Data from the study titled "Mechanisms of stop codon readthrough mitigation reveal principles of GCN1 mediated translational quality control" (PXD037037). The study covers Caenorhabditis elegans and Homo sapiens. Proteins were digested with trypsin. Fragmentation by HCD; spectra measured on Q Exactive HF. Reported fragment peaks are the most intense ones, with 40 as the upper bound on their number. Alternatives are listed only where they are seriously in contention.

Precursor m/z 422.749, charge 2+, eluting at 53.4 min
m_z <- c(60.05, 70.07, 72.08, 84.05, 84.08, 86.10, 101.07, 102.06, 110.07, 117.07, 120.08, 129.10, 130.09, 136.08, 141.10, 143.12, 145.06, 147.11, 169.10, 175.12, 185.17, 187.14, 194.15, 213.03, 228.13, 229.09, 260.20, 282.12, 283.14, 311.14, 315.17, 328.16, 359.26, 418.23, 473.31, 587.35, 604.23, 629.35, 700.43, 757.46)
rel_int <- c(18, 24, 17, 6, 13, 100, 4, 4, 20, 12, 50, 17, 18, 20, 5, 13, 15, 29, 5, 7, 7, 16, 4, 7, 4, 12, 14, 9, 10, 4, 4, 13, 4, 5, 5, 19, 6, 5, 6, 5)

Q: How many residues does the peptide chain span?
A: It contains 8 residues.

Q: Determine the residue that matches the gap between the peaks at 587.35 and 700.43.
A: Observed 113.08, residue mass 113.08, matched to leucine or isoleucine (L/I).

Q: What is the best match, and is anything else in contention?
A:
  SGLNNVLK (99%)

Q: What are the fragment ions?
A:
86.10,Imm-L/I
147.11,y1
587.35,y5
130.09,y1-NH3
60.05,a1
72.08,Imm-V
129.10,y1-H2O
145.06,b2
260.20,y2
84.08,Imm-K-NH3
328.16,internal-NNV
117.07,a2
229.09,internal-NN
700.43,y6
473.31,y4
757.46,y7
228.13,internal-LN
359.26,y3

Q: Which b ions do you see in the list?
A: b2.

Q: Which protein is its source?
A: Transmembrane protein (msa-1, P91844, Caenorhabditis elegans), residues 140 to 147.

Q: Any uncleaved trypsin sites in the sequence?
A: Zero missed sites.